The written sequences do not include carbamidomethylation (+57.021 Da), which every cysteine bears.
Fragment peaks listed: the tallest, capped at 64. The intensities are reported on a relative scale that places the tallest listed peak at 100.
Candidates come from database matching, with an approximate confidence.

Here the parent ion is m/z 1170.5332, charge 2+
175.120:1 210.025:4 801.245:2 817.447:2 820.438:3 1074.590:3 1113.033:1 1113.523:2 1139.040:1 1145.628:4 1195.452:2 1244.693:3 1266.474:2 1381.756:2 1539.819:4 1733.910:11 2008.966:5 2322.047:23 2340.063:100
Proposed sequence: DTDCN(+0.98)GHGTHVAGTVGGTTVGVAR (prob. 90%)
PTMs: deamidation on N5 | Calculated monoisotopic mass: 2339.0560 Da | Precursor error: -1.8 ppm | Bond coverage: 10 of 23 | Neutral mass: 2339.052 Da
Identified fragments:
175.120: y1
801.245: b7
817.447: y9
1074.590: y12
1113.033: y23(2+)
1145.628: y13
1195.452: b11
1244.693: y14
1266.474: b12
1381.756: y15
1539.819: y17
1733.910: y19
2008.966: y21
2340.063: parent

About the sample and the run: This sample is of Acanthamoeba castellanii str. Neff origin. Conditions of this sample: strain: Neff; material: purified mature cyst walls. Cleaved with trypsin.